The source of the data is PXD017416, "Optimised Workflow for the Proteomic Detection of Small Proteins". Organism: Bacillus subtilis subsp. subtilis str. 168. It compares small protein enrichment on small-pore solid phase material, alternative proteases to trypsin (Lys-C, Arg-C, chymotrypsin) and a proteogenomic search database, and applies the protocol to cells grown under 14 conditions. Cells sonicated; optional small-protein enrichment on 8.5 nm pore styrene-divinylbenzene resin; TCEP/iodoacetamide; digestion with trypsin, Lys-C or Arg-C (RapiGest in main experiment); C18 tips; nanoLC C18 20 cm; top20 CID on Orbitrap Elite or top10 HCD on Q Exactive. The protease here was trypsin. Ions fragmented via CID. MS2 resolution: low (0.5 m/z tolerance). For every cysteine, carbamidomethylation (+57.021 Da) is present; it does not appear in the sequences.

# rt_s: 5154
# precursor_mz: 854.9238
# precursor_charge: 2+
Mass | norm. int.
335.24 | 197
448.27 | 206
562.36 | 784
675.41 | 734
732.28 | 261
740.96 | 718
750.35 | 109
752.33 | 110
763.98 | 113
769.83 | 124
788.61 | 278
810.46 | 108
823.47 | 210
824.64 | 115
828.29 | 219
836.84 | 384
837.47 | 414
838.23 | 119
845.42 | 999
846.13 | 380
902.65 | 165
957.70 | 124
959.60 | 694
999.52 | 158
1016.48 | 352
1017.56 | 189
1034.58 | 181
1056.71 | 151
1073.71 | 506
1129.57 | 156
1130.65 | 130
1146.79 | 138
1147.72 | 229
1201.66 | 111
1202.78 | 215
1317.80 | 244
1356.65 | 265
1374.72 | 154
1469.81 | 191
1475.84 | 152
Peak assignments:
- 335.24: y3 +TSK
- 448.27: y4 +L
- 562.36: y5 +N
- 675.41: y6 +I
- 788.61: y7 +I
- 902.65: y8 +N
- 959.60: y9 +G
- 1073.71: y10 +N
- 1202.78: y11 +E
- 1317.80: y12 +D
- 740.96: y13++ +Y
- 750.35: b6
- 1034.58: b9 +GNI
- 1147.72: b10 +I
- 1374.72: b12 +NL
- 1475.84: b13 +T
- 1056.71: y10-NH3
- 1016.48: b9-H2O
- 1129.57: b10-H2O
- 1356.65: b12-H2O
- 845.42: precursor-H2O++
Peptide: EVYDENGNIINLTSK
Confidence: 0.99
Modified residues: none
Elemental formula: C73H117N19O28
Theoretical neutral mass: 1707.8315 Da
Precursor mass error: +0.9 ppm
Bonds covered: 12 of 14